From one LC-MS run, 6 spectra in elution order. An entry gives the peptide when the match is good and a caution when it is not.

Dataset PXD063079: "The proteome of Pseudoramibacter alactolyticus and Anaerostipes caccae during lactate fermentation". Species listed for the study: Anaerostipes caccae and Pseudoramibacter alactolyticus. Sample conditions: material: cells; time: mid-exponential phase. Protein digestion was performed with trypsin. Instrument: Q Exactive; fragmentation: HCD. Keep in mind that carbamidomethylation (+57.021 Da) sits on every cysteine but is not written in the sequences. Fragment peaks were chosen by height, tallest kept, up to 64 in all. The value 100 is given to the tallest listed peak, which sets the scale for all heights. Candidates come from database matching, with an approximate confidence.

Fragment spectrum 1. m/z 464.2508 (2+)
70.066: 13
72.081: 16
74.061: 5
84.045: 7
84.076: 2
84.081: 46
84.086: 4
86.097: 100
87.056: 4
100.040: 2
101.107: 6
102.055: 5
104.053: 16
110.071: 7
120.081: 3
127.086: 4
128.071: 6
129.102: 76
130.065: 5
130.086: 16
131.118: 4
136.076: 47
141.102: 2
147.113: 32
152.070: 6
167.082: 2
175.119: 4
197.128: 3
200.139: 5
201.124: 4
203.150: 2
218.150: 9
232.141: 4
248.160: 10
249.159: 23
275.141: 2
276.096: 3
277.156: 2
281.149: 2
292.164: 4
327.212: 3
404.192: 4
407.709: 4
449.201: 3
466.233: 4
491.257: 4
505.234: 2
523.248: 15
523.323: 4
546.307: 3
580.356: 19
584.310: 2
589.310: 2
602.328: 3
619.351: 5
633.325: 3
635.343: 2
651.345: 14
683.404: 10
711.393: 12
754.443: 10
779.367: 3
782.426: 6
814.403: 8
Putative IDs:
- LYKGW[+31.9898]TK, probability 90%
Share of listed intensity explained: 65%
Cleavages seen: 6 of 6
Protein: Glycerol kinase (glpK, E6MJW5)
Interpreted peaks:
147.113	y1
248.160	y2
466.233	y3
523.248	y4
651.345	y5
814.403	y6
407.709	y6++
277.156	b2
129.102	y1-H2O
130.086	y1-NH3
449.201	y3-NH3
505.234	y4-H2O
633.325	y5-H2O
249.159	a2
276.096	internal GW[+31.9898]
292.164	internal YK
404.192	internal KGW[+31.9898]
74.061	imm(T)
84.081	imm(K-NH3)
86.097	imm(L/I)
101.107	imm(K)
136.076	imm(Y)

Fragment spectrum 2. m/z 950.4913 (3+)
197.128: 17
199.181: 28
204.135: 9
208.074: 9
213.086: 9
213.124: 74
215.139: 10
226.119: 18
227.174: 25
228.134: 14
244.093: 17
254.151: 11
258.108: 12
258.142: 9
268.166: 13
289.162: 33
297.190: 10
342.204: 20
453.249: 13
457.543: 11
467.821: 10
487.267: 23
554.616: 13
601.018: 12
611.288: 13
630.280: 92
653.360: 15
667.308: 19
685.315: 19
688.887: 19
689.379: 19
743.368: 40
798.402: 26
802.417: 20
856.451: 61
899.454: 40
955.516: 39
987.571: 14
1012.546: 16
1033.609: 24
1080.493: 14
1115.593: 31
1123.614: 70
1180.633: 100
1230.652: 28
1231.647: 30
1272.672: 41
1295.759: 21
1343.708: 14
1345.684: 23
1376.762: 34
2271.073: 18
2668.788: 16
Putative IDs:
- AIDQEQITINMTNPVGPAVILPEDNR with an M+1 precursor, probability 85%
- another sequence or form, probability 15%
Share of listed intensity explained: 58%
Cleavages seen: 12 of 25
Protein: Beta sliding clamp (dnaN, E6MIM8)
Interpreted peaks:
289.162	y2
630.280	y5
743.368	y6
856.451	y7
955.516	y8
1123.614	y10
1180.633	y11
1376.762	y13
688.887	y13++
685.315	b6
798.402	b7
899.454	b8
1012.546	b9
667.308	b6-H2O
197.128	internal PV
199.181	internal IL-CO
215.139	internal IT
226.119	internal GPA
227.174	internal IL
228.134	internal IN
244.093	internal DQ
254.151	internal PVG
258.108	internal QE
268.166	internal PAV

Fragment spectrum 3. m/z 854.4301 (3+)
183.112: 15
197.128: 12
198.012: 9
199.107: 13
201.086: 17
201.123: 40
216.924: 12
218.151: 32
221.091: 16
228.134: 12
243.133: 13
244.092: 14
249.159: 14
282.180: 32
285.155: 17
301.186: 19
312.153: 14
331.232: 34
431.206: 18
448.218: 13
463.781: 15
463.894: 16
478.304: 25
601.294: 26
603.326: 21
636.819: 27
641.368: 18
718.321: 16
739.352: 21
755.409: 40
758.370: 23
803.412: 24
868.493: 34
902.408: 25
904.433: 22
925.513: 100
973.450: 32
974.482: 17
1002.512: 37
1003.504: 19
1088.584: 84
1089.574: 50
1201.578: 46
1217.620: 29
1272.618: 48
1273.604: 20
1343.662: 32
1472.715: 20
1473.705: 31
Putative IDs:
- ISVYSAHTNLDAAEYGLNYFIAK with an M+1 precursor, probability 99%
Share of listed intensity explained: 61%
Cleavages seen: 13 of 22
Protein: GTP cyclohydrolase 1 type 2 homolog (HMP0721_0624, E6MF41)
Interpreted peaks:
218.151	y2
331.232	y3
478.304	y4
641.368	y5
755.409	y6
868.493	y7
925.513	y8
1088.584	y9
1217.620	y10
201.123	b2
758.370	b7
1201.578	b11
601.294	b11++
1272.618	b12
636.819	b12++
1343.662	b13
1472.715	b14
183.112	b2-H2O
282.180	b3-H2O
201.086	internal AE
221.091	internal YG
228.134	internal NL
285.155	internal GLN
448.218	internal YGLN

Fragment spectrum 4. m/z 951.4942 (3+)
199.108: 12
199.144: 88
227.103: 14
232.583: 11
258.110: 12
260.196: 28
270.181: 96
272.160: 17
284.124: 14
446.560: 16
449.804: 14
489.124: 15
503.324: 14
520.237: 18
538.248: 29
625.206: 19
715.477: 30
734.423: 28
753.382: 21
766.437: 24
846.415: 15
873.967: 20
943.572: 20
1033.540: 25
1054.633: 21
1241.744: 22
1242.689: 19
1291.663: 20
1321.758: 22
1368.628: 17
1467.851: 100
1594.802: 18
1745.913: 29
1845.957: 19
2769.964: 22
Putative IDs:
- VVALSDSN[+0.9840]GYVYDPEGIQLDIVKDIK with an M+1 precursor, probability 90%
Share of listed intensity explained: 61%
Cleavages seen: 9 of 25
Protein: Glutamate dehydrogenase (HMP0721_0785, E6MFM4)
Interpreted peaks:
260.196	y2
503.324	y4
715.477	y6
943.572	y8
1241.744	y11
1467.851	y13
734.423	y13++
1745.913	y15
1291.663	y23++
199.144	b2
270.181	b3
1054.633	y9-NH3
199.108	internal PE-CO
227.103	internal PE
272.160	internal ALS
284.124	internal PEG

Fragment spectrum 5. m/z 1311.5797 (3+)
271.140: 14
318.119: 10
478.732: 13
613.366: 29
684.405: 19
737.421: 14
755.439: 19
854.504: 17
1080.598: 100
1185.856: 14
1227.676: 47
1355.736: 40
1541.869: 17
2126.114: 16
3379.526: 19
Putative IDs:
- GVNFKEMEECDYCCGFGGSYSVQFPEVAAPLVER with an M+1 precursor, probability 60%
- another sequence or form, probability 40%
Interpreted peaks:
613.366	y5
684.405	y6
755.439	y7
854.504	y8
1080.598	y10
1227.676	y11
1355.736	y12
271.140	b3
737.421	y7-H2O

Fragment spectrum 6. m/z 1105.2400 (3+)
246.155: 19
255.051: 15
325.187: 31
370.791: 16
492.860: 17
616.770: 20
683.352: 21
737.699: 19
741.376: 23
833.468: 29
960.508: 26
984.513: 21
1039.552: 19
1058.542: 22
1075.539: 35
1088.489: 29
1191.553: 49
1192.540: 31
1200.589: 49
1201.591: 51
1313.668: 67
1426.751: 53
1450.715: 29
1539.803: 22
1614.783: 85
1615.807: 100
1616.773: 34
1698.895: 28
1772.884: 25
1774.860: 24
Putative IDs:
- IFLTHGSDITDIIISAPNLVTSFDFNAAYR with an M+2 precursor, probability 90%
Share of listed intensity explained: 45%
Cleavages seen: 8 of 29
Protein: Glucose-1-phosphate adenylyltransferase, GlgD subunit (glgD, E6MEA3)
Interpreted peaks:
741.376	y6
1191.553	y10
1614.783	y14
1772.884	y16
984.513	b9
1200.589	b11
1313.668	b12
1426.751	b13
325.187	internal PNL
1201.591	b11 isotope